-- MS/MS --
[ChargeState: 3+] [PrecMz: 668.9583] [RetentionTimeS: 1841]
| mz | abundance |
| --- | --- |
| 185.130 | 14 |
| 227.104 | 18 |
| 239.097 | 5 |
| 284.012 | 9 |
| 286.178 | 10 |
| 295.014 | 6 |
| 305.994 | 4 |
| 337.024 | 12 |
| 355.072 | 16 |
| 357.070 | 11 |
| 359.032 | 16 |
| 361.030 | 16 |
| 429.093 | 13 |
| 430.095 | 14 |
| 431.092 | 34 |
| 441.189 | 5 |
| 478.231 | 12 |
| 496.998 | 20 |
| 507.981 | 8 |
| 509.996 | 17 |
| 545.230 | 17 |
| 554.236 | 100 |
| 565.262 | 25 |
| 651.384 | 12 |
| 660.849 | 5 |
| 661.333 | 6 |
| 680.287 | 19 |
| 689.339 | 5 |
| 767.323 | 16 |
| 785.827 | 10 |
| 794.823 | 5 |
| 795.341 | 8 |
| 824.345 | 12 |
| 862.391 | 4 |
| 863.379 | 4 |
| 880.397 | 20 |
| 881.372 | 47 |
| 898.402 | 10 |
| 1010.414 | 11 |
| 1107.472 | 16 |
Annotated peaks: y4 at 478.231, y5 at 565.262, y6 at 680.287, y7 at 767.323, y8 at 824.345, y9 at 881.372, y9^2 at 441.189, y10 at 1010.414, y11 at 1107.472, y11^2 at 554.236, y16^2 at 794.823, b2 at 185.130, b3 at 286.178, b9 at 898.402, y11-H2O^2 at 545.230, y16-H2O^2 at 785.827, b9-H2O at 880.397, internal-PE at 227.104
Best match: LATMYSSGSPEGGSDSSESR
Est. probability: 99%
Mods: none
Precursor mass error: +7.6 ppm
Bonds covered: 11 of 19
From protein: E3 ubiquitin-protein ligase HECTD1 (HECTD1, Q9ULT8)

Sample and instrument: The origin of the sample is Homo sapiens. Proteolytic enzyme: trypsin. Precursors were fragmented using HCD.